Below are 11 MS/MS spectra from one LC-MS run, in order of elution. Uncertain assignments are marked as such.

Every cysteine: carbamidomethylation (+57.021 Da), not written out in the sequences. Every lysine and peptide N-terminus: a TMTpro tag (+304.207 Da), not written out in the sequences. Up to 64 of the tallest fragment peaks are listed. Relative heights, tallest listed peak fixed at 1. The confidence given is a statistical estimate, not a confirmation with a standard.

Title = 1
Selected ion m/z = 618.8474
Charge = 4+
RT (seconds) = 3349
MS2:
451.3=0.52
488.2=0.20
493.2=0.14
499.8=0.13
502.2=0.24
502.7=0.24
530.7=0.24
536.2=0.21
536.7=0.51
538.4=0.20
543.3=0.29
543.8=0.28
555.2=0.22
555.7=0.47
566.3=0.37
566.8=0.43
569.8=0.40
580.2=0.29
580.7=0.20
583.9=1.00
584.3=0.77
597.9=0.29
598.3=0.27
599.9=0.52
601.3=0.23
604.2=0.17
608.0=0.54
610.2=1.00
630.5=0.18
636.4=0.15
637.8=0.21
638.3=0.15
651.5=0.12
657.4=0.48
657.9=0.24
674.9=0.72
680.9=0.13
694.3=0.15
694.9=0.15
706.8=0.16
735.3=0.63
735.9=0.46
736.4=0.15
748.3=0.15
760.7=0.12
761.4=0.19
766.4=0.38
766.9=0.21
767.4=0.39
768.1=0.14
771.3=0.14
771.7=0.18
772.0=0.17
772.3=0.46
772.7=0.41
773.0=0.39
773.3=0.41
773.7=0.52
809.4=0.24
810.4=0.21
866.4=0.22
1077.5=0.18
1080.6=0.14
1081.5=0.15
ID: QFNN[Deamidated]GHGVDLSKDK
Confidence: 0.65
Could also be: QFN[Deamidated]NGHGVDLSKDK [0.15]; Q[Deamidated]FNNGHGVDLSKDK [0.10]
Fragment assignments for the first candidate: y1 at 451.3, b6(2+) at 502.2, b7(2+) at 530.7, y10(3+) at 555.7, y2 at 566.3, b2 or b8(2+) at 580.2, b9(2+) at 637.8, b3 or b10(2+) at 694.3, y7(2+) at 706.8, y8(2+) at 735.3, b4 at 809.4, b5 at 866.4

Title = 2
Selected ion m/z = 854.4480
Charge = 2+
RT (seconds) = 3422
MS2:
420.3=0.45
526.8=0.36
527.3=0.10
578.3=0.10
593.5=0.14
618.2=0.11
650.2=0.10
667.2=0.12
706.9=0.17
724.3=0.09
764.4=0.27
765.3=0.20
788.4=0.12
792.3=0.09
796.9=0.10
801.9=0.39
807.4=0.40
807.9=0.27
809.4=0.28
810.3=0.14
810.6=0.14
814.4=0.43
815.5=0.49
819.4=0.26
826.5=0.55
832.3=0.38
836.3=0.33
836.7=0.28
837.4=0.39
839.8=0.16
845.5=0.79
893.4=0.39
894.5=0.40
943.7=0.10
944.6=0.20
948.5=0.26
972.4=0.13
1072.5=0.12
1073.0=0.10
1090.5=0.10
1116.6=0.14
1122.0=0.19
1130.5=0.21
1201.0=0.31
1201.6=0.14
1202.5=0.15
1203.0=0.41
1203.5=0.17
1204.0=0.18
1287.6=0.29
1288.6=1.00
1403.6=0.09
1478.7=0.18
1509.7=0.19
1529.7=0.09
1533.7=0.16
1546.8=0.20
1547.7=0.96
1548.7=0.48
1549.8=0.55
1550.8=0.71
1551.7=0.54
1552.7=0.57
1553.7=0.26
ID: DGTGEEPVTAALSR via the M+1 peak
Confidence: 0.75
Fragment assignments: b1 at 420.3, b3 at 578.3, y6 at 618.2, b5 at 764.4, y8 at 814.4, b6 at 893.4, y9 at 943.7, b7-H2O at 972.4, y10 at 1072.5, y13 at 1287.6

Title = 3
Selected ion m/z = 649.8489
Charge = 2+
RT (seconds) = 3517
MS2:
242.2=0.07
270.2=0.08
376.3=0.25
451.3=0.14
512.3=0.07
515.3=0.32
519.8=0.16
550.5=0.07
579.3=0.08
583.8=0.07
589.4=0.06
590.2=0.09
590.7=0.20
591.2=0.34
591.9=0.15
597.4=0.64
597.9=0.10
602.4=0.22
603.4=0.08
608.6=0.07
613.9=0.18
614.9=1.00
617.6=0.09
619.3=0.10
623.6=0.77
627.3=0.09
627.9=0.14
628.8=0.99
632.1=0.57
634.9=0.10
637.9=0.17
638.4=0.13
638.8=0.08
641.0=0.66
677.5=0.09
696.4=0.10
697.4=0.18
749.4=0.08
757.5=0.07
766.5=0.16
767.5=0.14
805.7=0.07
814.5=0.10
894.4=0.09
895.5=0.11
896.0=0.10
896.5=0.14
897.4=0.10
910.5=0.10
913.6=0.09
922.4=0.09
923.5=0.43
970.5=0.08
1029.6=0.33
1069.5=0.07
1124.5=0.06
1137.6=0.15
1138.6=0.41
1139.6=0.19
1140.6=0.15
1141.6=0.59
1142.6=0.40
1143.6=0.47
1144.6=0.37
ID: unidentified

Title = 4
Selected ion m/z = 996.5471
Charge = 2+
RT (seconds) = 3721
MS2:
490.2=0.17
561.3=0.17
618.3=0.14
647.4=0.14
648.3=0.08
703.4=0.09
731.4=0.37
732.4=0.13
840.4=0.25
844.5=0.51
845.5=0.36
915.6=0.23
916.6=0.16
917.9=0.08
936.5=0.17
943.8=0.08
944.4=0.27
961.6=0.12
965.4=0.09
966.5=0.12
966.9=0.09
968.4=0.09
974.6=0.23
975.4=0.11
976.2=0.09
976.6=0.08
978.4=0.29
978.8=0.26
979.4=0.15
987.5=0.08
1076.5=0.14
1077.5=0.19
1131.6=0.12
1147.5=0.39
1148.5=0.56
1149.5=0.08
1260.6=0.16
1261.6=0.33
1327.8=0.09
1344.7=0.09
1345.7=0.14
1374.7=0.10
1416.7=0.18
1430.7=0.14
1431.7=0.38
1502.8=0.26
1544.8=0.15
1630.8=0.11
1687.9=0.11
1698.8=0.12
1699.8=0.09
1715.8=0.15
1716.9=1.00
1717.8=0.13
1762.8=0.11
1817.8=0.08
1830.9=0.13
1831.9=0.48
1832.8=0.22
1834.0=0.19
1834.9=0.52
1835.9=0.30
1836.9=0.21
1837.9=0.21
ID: GQAGLIATN[Deamidated]TLAQGDTR
Confidence: 0.90
Mods: deamidation on N9; Chemical formula: C77[13C]7H143N23[15N]2O30; Monoisotopic mass: 1991.0608 Da; Order taken from the database: T8-N9, T10-L11, G14-D15
Fragment assignments: b2 at 490.2, b3 at 561.3, b4 at 618.3, y6 at 647.4, a5 at 703.4, b5 at 731.4, b5+i at 732.4, b6 at 844.5, b6+i at 845.5, b7 at 915.6, b7+i at 916.6, p-H2O(2+) at 987.5, y10 at 1077.5, b9 at 1131.6, y11 at 1148.5, y11+i at 1149.5, y12 at 1261.6, b11-H2O at 1327.8, b11 at 1345.7, y13 at 1374.7, b12 at 1416.7, y14 at 1431.7, y15 at 1502.8, b13 at 1544.8, y16 at 1630.8, b15-H2O at 1698.8, b15 at 1716.9, b15+i at 1717.8, b16 at 1817.8

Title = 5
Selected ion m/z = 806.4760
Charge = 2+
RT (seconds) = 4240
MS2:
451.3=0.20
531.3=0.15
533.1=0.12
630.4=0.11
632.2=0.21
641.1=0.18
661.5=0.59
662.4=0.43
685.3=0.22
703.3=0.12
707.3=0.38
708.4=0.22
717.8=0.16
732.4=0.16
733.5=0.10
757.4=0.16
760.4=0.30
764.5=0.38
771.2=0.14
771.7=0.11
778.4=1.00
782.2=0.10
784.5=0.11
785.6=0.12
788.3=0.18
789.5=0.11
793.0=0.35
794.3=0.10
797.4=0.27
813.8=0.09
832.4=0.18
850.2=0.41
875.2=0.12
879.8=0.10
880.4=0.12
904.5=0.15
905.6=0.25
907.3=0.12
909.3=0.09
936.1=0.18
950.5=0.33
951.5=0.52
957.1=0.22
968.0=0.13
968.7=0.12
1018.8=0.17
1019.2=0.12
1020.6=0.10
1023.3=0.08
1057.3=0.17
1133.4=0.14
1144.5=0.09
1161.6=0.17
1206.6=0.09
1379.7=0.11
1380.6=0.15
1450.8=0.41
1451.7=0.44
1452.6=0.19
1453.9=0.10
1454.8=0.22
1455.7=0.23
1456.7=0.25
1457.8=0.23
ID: TWDTAAPLK via the M+1 peak
Confidence: 0.50
Fragment assignments: y1 at 451.3, y3 at 661.5, b3 at 707.3, b3+i at 708.4, y4 at 732.4, y4+i at 733.5, y6 at 904.5, b6 at 950.5

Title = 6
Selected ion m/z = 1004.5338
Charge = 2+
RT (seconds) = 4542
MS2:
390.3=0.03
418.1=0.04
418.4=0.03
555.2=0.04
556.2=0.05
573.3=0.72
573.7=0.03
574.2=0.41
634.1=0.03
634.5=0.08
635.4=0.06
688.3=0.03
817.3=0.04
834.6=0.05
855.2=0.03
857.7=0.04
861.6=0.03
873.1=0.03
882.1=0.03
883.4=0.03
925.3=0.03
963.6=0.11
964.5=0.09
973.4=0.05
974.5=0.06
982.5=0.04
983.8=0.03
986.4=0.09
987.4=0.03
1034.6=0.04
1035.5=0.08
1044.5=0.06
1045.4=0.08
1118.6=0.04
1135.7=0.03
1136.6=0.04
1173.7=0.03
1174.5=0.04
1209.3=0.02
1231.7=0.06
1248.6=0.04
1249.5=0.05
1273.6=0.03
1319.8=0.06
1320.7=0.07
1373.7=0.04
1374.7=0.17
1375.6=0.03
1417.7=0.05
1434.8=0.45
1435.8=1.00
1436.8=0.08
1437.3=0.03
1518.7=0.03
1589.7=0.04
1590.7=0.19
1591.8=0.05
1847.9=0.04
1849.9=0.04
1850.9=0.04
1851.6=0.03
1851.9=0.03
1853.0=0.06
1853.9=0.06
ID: ITDTVEATLADPETAR via the M+1 peak
Confidence: 0.99
Mods: only the fixed ones; Chemical formula: C79[13C]7H144N20[15N]2O32; Monoisotopic mass: 2006.0493 Da; Order taken from the database: T2-D3, T4-V5, P12-R16
Fragment assignments: a1 at 390.3, b1 at 418.1, y5-H2O at 555.2, y5-NH3 at 556.2, y5 at 573.3, b3 at 634.5, y6 at 688.3, b5 at 834.6, b6 at 963.6, y9 at 973.4, b7 at 1034.6, y10 at 1044.5, b8 at 1135.7, y11 at 1173.7, b9 at 1248.6, b10 at 1319.8, y13 at 1373.7, b11 at 1434.8, y15 at 1589.7

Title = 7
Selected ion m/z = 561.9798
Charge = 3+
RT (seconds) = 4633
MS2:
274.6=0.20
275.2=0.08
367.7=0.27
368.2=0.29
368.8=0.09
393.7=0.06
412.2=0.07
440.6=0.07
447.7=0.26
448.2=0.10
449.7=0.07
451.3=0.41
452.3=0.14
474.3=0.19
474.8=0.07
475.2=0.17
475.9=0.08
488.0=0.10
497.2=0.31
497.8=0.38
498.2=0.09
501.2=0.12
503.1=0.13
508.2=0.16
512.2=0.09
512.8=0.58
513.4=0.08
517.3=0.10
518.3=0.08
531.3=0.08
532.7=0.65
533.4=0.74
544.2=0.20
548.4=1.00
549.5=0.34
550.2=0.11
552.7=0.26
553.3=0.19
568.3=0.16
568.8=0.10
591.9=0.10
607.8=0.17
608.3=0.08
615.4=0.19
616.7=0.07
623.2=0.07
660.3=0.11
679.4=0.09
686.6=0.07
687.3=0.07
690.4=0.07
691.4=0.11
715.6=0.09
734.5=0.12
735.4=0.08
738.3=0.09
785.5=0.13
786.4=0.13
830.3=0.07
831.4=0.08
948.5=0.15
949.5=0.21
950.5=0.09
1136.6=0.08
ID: FCAFYAAPK via the M+1 peak
Confidence: 0.99
Mods: only the fixed ones; Chemical formula: C68[13C]14H121N13[15N]4O18S; Monoisotopic mass: 1681.9147 Da; Order taken from the database: F1-A3
Fragment assignments: y1 at 451.3, b5(2+) at 497.2, y6(2+) at 501.2, y2-NH3 at 531.3, b6(2+) at 532.7, y2 at 548.4, y2+i at 549.5, b7(2+) at 568.3, y4 at 690.4, b4 at 830.3

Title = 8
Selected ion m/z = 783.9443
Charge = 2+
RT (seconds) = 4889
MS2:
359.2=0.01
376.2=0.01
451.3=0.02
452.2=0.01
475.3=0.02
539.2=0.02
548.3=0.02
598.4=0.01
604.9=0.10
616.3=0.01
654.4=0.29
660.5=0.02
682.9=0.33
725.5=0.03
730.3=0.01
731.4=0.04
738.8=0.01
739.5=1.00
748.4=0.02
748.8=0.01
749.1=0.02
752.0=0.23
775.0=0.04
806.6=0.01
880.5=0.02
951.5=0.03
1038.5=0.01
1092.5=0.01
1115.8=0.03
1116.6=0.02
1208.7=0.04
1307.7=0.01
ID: AVGQGYASGLVGIA
Confidence: 0.90
Mods: only the fixed ones; Chemical formula: C64[13C]7H116N16[15N]2O21; Monoisotopic mass: 1565.8738 Da; Order taken from the database: A1-V2, G3-Y6, S8-L10, V11-A14
Fragment assignments: y4 at 359.2, b2 at 475.3, p-H2O(2+) at 775.0, b6 at 880.5, b7 at 951.5, b10 at 1208.7

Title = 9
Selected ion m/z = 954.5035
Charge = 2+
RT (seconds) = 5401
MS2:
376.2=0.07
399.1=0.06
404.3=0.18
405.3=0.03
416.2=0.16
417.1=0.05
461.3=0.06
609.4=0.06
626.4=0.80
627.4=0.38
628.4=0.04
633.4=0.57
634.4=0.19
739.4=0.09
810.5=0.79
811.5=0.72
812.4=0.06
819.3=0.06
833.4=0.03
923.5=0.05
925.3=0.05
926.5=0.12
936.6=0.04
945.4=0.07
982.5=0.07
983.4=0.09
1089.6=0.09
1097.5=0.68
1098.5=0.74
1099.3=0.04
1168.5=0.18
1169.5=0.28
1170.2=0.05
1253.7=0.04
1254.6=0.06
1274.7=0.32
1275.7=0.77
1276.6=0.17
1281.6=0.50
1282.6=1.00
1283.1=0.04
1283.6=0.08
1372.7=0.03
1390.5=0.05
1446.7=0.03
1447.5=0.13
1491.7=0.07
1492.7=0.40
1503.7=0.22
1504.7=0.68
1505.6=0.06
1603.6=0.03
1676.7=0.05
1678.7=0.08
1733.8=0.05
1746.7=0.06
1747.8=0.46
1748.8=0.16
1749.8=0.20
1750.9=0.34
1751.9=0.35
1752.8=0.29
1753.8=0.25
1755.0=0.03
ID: VGGDWYDAIPLPGSR via the M+1 peak
Confidence: 0.99
Mods: only the fixed ones; Chemical formula: C81[13C]7H132N20[15N]2O25; Monoisotopic mass: 1905.9910 Da; Order taken from the database: G3-D4, P10-L11, P12-R15
Fragment assignments: a1 at 376.2, y4-NH3 at 399.1, b1 at 404.3, b1+i at 405.3, y4 at 416.2, y4+i at 417.1, b2 at 461.3, y6-NH3 at 609.4, y6 at 626.4, y6+i at 627.4, b4 at 633.4, b4+i at 634.4, y7 at 739.4, y8 at 810.5, b5 at 819.3, b6 at 982.5, b7 at 1097.5, b8 at 1168.5, a9 at 1253.7, y11 at 1274.7, b9 at 1281.6, y12-NH3 at 1372.7, y13 at 1446.7, b11 at 1491.7, y14 at 1503.7

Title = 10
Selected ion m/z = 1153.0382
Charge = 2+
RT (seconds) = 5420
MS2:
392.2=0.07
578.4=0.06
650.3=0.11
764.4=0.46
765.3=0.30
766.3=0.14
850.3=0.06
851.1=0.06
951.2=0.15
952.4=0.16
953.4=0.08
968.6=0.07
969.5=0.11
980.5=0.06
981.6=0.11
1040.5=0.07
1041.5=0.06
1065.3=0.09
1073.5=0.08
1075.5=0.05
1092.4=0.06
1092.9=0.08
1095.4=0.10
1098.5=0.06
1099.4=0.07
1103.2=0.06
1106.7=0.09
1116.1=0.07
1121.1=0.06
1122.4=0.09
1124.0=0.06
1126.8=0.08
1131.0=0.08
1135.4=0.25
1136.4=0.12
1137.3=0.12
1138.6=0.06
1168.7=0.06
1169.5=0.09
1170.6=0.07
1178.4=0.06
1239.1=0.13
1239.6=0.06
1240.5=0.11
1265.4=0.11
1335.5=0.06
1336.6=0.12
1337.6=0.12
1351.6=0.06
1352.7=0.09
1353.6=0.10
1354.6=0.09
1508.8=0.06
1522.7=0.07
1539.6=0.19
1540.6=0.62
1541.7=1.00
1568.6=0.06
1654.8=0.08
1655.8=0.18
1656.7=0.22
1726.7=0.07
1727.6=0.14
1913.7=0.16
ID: SWADGFAEALTAECGEER via the M+2 peak
Confidence: 0.99
Mods: only the fixed ones; Chemical formula: C92[13C]7H148N24[15N]2O35S; Monoisotopic mass: 2302.0497 Da; Order taken from the database: G5-F6, A7-E8, A12-E13, C14-R18
Fragment assignments: b1 at 392.2, b2 at 578.4, y5 at 650.3, b4 at 764.4, y7 at 850.3, y8 at 951.2, b6 at 968.6, y10 at 1135.4, y10+i at 1136.4, b8 at 1168.7, b9 at 1239.6, y12 at 1335.5, b10 at 1352.7, y14-NH3 at 1522.7, y14 at 1539.6, y15 at 1654.8

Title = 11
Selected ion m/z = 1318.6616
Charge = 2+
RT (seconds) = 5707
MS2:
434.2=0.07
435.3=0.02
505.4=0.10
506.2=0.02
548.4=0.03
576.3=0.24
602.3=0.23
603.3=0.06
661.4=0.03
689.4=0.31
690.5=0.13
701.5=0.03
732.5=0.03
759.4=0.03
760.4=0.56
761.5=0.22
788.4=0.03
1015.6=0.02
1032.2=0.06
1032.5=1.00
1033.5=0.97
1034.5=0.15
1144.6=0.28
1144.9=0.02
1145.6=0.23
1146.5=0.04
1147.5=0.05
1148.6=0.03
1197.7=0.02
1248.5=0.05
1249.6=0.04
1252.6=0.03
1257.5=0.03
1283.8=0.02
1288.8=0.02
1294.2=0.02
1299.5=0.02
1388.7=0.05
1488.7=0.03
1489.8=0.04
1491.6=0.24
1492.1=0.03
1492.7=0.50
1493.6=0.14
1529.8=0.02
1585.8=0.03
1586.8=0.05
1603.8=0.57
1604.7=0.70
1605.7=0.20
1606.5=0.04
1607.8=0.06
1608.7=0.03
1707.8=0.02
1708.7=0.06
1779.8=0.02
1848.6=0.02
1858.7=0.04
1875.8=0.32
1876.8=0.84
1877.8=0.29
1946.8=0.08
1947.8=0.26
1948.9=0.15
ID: EAALAPATDGWTDPFSVPSGWR via the M+1 peak
Confidence: 0.99
Mods: only the fixed ones; Chemical formula: C114[13C]7H176N28[15N]2O36; Monoisotopic mass: 2634.3039 Da; Order taken from the database: P6-A7, T8-D9, G10-W11, P14-F15, P18-R22
Fragment assignments: b1 at 434.2, b1+i at 435.3, b2 or y4 at 505.4, a3 at 548.4, b3 at 576.3, y5 at 602.3, y5+i at 603.3, a4 at 661.4, b4 at 689.4, b4+i at 690.5, y6 at 701.5, a5 at 732.5, b5 at 760.4, b5+i at 761.5, y7 at 788.4, y9-NH3 at 1015.6, y9 at 1032.5, b9 at 1144.6, y10 at 1147.5, y10+i at 1148.6, y11 at 1248.5, y11+i at 1249.6, b12 at 1488.7, y13 at 1491.6, b13-H2O at 1585.8, b13 at 1603.8, b13+i at 1604.7, y15 at 1707.8, y17-NH3 at 1858.7, y17 at 1875.8, y18 at 1946.8

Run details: Sample origin: Streptomyces formicae. The sample: material: whole-cell biomass; medium: SFM agar; time: 5 days growth. Digestion of the proteins employed trypsin. Setup: Orbitrap Eclipse, CID. The fragment scans are low resolution (about ±0.5 m/z).